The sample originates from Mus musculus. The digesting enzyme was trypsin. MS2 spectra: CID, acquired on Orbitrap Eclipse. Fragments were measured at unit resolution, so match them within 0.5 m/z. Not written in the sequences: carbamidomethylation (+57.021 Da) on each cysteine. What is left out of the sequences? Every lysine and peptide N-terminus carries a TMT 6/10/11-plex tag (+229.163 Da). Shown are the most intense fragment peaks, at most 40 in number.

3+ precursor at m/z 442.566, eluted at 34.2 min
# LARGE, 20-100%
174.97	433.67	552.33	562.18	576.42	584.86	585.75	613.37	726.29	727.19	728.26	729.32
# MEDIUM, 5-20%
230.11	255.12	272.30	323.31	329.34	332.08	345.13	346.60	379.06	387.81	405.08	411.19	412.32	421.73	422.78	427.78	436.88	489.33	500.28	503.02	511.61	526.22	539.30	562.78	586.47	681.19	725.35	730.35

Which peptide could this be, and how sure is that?
- VCREFTER, almost certain, 99%

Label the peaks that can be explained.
{"y1": 174.97, "b3(2+)": 323.31, "b1": 329.34, "y5-H2O(2+)": 332.08, "b4(2+)": 387.81, "y3": 405.08, "precursor-H2O(3+)": 436.88, "b2": 489.33, "b6-H2O(2+)": 503.02, "y4": 552.33, "b7(2+)": 576.42, "y5": 681.19}

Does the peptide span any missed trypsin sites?
It contains 1, located after R3.

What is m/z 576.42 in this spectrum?
Peak at m/z 576.42, assigned b7(2+): the first 7 residues (VCREFTE), charge 2+.